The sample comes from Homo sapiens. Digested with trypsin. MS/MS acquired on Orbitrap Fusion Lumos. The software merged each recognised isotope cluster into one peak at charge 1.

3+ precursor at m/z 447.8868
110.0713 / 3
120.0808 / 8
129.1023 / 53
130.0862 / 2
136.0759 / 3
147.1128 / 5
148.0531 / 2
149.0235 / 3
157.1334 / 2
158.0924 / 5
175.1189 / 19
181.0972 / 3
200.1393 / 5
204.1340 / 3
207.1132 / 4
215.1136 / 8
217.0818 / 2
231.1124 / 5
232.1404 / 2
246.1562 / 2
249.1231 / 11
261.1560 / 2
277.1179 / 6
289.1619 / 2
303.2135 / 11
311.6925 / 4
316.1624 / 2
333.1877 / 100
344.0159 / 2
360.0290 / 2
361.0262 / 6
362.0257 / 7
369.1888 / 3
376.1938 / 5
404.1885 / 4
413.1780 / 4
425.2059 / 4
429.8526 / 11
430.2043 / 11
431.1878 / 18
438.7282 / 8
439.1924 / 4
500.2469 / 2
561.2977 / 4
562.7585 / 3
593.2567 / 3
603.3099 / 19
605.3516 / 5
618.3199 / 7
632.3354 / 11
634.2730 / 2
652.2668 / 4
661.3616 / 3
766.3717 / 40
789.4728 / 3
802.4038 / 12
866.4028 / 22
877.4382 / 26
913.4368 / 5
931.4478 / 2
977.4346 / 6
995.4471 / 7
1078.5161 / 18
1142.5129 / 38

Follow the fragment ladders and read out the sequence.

Charge 3+ and m/z 447.8868 put the neutral mass of the precursor at 1340.639 Da.

y-ion series, C-terminus onward, starting at 19.018 (water plus a proton):
y1 175.1189: +156.1011 = R
y2 303.2135: +128.0946 = K
y4 561.2977: +258.0842 = maybe E + E
y5 632.3354: +71.0377 = A
y7 866.4028: +234.0674 = a gap that may be M(+15.99) + S (this step gives no order)
y8 995.4471: +129.0443 = E
y9 1142.5129: +147.0658 = F
Last y ion to whole peptide (MH+): 199.13 = a gap that may be A + K (this step gives no order)

Result: [gap 199.13]FE[gap 234.0674]A[gap 258.0842]KR, incomplete where a mass is shown.

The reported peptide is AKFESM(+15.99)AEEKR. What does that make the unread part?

Gap 199.13 -> AK (199.132)
Gap 234.0674 -> SM(+15.99) (234.067)
Gap 258.0842 -> EE (258.085)
Its calculated mass is 1340.639 Da, and the precursor gives 1340.639.

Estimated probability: 99%
Interpreted peaks: y1 at 175.1189, y2 at 303.2135, y4 at 561.2977, y5 at 632.3354, y7 at 866.4028, y8 at 995.4471, y9 at 1142.5129, b2 at 200.1393, y1-NH3 at 158.0924, y7-CH4SO at 802.4038, y8-CH4SO at 931.4478, y8-H2O at 977.4346, y9-CH4SO at 1078.5161, y9-H2O++ at 562.7585, F immonium at 120.0808